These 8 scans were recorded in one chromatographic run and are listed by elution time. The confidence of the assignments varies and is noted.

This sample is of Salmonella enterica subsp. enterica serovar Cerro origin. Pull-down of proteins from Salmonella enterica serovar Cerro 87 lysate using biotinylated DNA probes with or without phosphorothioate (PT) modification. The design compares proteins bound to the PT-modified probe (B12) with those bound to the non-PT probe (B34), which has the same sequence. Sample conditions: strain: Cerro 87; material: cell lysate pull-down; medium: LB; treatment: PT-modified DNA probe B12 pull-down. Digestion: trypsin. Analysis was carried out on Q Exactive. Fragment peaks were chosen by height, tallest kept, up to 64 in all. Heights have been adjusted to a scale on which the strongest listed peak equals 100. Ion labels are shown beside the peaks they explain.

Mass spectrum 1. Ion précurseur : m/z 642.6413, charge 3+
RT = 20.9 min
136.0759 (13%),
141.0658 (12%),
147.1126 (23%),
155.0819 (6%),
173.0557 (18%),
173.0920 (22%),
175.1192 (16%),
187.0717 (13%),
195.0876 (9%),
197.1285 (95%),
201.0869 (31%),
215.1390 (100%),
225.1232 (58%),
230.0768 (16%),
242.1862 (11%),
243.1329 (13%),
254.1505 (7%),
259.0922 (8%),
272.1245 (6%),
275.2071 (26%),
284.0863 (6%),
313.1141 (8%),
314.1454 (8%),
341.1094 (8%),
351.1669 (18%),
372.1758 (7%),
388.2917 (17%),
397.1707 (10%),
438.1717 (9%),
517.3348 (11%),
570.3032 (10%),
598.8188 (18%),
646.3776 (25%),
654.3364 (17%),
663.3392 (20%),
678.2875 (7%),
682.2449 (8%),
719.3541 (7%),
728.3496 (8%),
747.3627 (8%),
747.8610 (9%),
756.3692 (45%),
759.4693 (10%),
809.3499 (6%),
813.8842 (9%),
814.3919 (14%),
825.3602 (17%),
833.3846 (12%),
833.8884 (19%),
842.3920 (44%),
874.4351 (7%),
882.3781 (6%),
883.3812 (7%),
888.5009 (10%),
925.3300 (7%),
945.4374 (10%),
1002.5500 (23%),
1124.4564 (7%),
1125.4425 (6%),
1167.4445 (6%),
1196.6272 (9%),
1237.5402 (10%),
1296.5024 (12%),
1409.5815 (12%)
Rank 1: unknown

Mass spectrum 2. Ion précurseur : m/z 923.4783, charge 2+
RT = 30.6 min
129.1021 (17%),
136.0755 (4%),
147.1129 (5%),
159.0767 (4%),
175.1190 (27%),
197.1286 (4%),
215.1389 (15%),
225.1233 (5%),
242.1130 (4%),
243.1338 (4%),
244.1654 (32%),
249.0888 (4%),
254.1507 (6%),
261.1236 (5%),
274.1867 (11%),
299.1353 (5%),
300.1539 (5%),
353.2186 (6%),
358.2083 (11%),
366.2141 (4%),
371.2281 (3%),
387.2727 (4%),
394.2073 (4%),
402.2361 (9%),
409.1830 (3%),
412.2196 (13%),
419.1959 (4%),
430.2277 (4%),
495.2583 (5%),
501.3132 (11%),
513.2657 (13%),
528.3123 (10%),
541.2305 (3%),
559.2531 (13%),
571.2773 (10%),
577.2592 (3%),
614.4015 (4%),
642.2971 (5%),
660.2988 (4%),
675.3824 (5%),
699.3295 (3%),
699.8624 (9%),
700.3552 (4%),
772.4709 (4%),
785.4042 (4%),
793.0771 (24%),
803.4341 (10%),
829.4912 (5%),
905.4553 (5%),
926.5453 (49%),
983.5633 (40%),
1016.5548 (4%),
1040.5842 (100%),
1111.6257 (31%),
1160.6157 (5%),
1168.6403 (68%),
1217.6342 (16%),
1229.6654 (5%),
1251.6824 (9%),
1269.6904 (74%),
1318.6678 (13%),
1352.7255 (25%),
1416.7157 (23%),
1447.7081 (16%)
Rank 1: none found

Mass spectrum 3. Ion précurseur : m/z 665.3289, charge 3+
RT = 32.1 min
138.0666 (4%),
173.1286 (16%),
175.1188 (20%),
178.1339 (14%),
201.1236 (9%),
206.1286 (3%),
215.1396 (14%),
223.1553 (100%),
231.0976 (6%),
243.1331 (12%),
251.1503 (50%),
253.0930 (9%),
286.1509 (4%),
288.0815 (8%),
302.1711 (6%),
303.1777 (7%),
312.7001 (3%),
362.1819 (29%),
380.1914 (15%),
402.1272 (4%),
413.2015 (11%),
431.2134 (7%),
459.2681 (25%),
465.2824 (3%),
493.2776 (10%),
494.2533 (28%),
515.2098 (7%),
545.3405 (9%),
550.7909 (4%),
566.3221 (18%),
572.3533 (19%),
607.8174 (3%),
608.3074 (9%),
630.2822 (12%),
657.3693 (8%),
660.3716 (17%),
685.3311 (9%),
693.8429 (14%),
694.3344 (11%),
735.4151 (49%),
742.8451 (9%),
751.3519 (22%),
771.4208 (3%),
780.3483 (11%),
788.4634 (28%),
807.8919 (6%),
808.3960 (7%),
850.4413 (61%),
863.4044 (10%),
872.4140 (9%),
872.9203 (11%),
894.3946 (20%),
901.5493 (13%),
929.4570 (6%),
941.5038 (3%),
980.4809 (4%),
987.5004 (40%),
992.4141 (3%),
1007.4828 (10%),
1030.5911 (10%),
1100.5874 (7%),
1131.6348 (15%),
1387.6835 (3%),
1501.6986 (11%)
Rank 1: unidentified

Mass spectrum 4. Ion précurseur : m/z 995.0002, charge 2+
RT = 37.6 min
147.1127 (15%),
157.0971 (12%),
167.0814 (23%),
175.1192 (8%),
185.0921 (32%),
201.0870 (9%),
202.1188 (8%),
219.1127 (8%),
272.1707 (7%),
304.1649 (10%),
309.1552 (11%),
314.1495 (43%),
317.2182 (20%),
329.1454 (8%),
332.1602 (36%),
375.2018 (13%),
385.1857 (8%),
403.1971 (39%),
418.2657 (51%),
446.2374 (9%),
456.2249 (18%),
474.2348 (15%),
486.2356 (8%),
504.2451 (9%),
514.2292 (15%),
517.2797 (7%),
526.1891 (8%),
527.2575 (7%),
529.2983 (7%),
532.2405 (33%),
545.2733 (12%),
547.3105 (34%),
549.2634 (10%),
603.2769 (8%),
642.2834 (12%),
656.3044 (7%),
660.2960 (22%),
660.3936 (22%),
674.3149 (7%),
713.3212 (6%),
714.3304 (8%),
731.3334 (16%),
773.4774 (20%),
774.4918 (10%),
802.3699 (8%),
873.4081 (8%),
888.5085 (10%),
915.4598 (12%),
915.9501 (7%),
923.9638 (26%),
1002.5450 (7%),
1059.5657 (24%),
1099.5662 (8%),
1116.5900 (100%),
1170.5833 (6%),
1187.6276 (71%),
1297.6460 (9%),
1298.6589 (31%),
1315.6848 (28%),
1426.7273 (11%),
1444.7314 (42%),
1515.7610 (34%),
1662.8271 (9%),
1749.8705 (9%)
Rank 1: unidentified

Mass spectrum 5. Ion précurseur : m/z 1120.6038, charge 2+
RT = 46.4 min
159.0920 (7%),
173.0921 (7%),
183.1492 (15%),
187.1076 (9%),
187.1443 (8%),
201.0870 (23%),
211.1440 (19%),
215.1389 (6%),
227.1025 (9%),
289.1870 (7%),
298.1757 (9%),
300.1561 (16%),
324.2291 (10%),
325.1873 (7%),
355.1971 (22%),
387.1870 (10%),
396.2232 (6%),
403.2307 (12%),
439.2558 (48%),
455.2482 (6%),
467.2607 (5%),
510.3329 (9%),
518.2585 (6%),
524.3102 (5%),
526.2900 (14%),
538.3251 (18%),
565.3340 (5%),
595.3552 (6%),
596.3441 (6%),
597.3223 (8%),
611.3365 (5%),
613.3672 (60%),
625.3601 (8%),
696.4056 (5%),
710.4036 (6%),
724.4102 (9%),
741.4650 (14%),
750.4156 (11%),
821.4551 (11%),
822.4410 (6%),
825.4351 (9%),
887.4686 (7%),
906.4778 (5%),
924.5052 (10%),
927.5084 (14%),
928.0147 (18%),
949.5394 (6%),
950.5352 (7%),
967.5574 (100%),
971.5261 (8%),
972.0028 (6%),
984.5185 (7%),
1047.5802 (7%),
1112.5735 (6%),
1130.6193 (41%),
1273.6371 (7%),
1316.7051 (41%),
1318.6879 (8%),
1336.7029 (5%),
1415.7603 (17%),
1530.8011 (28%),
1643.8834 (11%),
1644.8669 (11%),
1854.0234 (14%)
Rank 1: unassigned

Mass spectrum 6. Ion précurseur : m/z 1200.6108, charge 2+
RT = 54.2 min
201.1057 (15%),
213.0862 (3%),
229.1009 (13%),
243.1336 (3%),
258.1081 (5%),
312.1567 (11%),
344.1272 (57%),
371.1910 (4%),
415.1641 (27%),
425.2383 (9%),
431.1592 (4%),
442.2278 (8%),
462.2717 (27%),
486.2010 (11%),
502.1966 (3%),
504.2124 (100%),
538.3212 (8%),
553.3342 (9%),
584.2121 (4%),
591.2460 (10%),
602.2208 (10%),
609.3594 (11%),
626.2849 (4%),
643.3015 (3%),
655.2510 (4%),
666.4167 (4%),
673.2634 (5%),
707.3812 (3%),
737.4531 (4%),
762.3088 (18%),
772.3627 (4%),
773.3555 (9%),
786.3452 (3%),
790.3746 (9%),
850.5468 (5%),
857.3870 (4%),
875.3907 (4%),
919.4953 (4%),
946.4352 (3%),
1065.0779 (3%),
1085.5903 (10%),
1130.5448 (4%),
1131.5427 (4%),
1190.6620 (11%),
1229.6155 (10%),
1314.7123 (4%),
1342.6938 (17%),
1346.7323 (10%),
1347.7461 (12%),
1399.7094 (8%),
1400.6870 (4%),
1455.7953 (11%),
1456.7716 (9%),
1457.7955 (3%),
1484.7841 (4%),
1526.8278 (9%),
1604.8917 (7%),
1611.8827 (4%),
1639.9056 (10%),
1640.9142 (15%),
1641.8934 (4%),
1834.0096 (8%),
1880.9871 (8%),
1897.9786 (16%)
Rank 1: unknown
Some peaks fit a peptide that may have been co-isolated: GAELANSFKPDVIIALGGGSPMDAA, 2+, precursor 1201.11. Ions: b3 258.1081, b4 371.1910, b5 442.2278, y5 504.2124, y6 591.2460, b7 643.3015, y9 762.3088, b8 790.3746, y10 875.3907, y11 946.4352, b11 1130.5448, b12 1229.6155, b13 1342.6938, b15 1526.8278, b16 1639.9056

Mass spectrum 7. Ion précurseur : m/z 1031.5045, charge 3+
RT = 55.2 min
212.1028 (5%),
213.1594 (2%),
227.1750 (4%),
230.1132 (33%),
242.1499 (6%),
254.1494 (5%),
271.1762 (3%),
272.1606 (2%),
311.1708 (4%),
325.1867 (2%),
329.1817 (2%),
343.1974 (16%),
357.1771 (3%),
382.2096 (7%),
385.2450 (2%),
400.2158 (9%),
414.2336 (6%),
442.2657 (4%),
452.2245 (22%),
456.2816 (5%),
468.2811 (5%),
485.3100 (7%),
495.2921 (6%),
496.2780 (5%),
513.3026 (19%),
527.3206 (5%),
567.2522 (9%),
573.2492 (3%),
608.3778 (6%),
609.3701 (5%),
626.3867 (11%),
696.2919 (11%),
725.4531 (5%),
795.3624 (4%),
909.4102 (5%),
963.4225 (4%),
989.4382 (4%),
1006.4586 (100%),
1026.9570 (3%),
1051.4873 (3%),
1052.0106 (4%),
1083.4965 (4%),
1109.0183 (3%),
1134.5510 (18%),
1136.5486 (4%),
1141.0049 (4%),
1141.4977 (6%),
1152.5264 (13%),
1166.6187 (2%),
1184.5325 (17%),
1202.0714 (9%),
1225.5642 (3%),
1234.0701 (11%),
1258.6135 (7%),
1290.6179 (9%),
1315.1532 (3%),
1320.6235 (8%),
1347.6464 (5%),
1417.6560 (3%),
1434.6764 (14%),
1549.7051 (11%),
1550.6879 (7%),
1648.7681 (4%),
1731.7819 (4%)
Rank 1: unassigned

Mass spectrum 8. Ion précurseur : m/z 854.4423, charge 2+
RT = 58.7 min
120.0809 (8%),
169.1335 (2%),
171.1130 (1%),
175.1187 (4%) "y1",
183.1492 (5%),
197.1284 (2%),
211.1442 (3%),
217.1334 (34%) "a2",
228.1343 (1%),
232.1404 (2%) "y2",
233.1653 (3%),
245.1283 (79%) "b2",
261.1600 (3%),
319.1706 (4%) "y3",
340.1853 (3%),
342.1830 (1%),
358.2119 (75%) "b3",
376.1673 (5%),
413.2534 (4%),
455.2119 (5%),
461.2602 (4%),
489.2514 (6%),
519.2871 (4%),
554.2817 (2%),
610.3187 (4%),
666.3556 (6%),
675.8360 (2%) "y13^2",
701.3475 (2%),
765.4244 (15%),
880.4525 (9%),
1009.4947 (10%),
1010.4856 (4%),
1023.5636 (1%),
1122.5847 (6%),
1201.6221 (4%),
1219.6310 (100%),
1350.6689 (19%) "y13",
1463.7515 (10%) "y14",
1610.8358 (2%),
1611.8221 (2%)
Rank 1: MLLTVMKTSPSAESGR, 40%; or other, 60%